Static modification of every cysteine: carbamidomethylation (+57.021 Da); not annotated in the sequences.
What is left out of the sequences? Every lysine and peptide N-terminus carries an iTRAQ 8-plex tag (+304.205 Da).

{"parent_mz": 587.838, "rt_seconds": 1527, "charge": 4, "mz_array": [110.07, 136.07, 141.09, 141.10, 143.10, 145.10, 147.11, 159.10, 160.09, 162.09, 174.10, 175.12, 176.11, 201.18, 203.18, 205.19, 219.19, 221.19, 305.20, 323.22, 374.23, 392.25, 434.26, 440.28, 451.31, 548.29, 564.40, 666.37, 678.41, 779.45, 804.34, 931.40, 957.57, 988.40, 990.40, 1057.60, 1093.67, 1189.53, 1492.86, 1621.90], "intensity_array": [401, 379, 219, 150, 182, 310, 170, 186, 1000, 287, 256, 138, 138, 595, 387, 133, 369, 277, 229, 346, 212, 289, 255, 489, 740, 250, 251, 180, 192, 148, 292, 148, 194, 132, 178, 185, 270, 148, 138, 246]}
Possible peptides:
- ENLKAAQEEYIK (0.99)
Molecular formula: C84[13C]21H174N25[15N]3O31; Calculated mass: 2347.3515 Da; Backbone bonds with an ion: 7 of 11; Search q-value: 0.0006; Order taken from the database: L3-K4, A5-E8
Peak assignments:
451.31	y1 +K
564.40	y2 +I
434.26	b1 +E
548.29	b2 +N
1093.67	b4 +LK
1492.86	b8
1621.90	b9 +E
136.07	immonium Y

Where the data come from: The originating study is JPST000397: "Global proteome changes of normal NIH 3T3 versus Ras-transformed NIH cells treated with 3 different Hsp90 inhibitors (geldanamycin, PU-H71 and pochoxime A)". Material from Mus musculus was analysed. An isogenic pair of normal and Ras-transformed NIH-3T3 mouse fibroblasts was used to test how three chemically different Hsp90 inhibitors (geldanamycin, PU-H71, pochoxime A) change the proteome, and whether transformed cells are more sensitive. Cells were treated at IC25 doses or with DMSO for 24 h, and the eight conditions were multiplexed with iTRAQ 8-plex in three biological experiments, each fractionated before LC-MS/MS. Experimental condition: material: cultured fibroblast cells; time: 24 h treatment; medium: DMEM with 10% fetal bovine serum; mixed in run: normal NIH-3T3 and Ras-transformed NIH-3T3 cells treated with vehicle (DMSO), geldanamycin, PU-H71 or pochoxime A. Digestion enzyme: trypsin. Spectra from TripleTOF 5600.